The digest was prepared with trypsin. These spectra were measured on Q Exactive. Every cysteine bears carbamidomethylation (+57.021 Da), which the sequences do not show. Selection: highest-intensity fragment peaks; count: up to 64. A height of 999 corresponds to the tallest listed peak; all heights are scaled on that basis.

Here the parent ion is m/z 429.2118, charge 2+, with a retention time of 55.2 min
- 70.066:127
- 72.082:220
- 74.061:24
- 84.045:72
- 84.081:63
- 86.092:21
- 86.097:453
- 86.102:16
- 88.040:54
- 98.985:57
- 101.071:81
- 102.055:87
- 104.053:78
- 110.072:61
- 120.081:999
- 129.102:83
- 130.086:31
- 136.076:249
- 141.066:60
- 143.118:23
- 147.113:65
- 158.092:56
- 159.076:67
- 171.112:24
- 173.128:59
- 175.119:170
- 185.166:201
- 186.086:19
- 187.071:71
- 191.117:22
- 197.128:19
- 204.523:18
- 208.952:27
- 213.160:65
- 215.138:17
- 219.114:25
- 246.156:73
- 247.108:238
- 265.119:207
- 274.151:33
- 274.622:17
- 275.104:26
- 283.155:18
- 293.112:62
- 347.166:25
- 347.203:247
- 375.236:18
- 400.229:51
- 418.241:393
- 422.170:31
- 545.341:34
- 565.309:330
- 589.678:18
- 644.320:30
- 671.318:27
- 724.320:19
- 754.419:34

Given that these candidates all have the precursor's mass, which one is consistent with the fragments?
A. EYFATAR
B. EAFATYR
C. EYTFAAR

Answer: A

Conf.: near certain
Fragment matches: y1 = 175.12, y2 = 246.16, y3 = 347.20, y4 = 418.24, y5 = 565.31, y5 2+ = 283.16, b2 = 293.11, y1-NH3 = 158.09, y4-H2O = 400.23, y5-H2O 2+ = 274.15, b2-H2O = 275.10, b3-H2O = 422.17, a1 = 102.06, a2 = 265.12, int FA-CO = 191.12, int FA = 219.11, Imm-T = 74.06, Imm-E-H2O = 84.05, Imm-F = 120.08, Imm-Y = 136.08